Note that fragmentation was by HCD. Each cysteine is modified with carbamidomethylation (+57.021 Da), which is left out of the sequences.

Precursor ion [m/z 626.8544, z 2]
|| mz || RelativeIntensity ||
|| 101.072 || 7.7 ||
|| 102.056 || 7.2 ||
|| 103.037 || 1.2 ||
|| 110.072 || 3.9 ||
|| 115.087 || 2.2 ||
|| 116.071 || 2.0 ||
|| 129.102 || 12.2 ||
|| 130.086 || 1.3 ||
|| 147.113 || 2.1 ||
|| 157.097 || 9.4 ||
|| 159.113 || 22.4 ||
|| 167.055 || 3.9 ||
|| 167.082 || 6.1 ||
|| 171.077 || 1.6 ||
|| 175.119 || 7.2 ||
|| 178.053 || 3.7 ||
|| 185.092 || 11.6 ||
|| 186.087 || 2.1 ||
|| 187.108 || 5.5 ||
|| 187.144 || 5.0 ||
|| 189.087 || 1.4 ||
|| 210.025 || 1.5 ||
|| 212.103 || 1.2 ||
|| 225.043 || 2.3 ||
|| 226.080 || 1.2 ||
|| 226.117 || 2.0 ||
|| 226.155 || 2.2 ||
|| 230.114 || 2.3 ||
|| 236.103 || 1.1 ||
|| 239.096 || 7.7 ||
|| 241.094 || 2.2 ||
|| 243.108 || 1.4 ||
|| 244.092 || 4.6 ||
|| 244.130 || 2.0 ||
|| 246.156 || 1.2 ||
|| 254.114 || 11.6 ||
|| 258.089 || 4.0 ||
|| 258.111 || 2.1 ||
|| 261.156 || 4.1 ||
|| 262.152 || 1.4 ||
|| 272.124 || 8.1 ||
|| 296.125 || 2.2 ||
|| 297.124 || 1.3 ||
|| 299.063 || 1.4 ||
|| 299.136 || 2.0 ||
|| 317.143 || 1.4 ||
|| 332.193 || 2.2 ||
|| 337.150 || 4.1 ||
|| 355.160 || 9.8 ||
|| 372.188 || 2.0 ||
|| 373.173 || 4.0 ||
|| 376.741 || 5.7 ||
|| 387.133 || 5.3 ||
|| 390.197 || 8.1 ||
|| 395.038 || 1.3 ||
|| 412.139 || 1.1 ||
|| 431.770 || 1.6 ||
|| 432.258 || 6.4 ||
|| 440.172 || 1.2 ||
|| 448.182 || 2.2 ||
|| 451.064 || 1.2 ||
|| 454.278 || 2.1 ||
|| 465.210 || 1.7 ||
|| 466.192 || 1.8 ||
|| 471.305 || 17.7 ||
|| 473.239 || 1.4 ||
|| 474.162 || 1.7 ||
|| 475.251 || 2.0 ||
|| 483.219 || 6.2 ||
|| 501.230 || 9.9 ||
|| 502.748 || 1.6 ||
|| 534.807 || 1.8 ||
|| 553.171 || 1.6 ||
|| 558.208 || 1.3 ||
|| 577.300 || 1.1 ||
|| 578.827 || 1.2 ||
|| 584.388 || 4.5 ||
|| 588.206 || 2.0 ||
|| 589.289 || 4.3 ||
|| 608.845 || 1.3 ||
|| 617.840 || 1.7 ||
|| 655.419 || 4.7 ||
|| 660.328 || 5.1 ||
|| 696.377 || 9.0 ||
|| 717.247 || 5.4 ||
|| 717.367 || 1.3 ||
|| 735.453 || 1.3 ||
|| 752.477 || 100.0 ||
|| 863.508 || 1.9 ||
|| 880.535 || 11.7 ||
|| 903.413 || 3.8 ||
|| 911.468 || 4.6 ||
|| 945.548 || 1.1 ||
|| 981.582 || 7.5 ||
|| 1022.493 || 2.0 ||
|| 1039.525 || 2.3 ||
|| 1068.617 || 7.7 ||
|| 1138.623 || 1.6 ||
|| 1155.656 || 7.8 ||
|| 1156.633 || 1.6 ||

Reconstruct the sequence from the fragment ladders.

The 2+ precursor ion, m/z 626.8544, has neutral mass 1251.694 Da.

y ions, from the C-terminus, starting at water plus a proton (19.018):
y1 175.119: +156.101 = R
y2 246.156: +71.037 = A
y4 471.305: +225.149 = tentatively K + P, order unknown
y5 584.388: +113.083 = L/I
y6 655.419: +71.031 = A
y7 752.477: +97.058 = P
y8 880.535: +128.058 = Q
y9 981.582: +101.047 = T
y10 1068.617: +87.035 = S
y11 1155.656: +87.039 = S
Step from the last y ion to MH+: 97.05 = P

The b ladder begins at 1.007 (a proton) and is read from the N-terminus:
b2 185.092: +184.085 = tentatively P + S, order unknown
b3 272.124: +87.032 = S
b4 373.173: +101.049 = T
b5 501.230: +128.057 = Q

Together the steps give PSSTQPAL<gap 225.149>AR, with each open stretch written as its mass. L is written for L/I.

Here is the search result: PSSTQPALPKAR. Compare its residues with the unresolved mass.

225.149 = PK (calculated 225.148)
Whole peptide: calculated 1251.694 Da, measured 1251.694.

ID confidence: 0.99
Assignments:
101.072  immonium Q
157.097  a2
167.082  b2-H2O
171.077  int ST-H2O
175.119  y1
185.092  b2
189.087  int ST
212.103  int TQ-H2O
226.117  int QP
226.155  int PK
230.114  int TQ
244.130  a3
246.156  y2
254.114  b3-H2O
272.124  b3
299.136  int STQ-H2O
317.143  int STQ
355.160  b4-H2O
373.173  b4
376.741  y7 2+
432.258  y8-NH3 2+
454.278  y4-NH3
471.305  y4
483.219  b5-H2O
501.230  b5
534.807  y10 2+
584.388  y5
655.419  y6
735.453  y7-NH3
752.477  y7
863.508  y8-NH3
880.535  y8
981.582  y9
1068.617  y10
1138.623  y11-NH3
1155.656  y11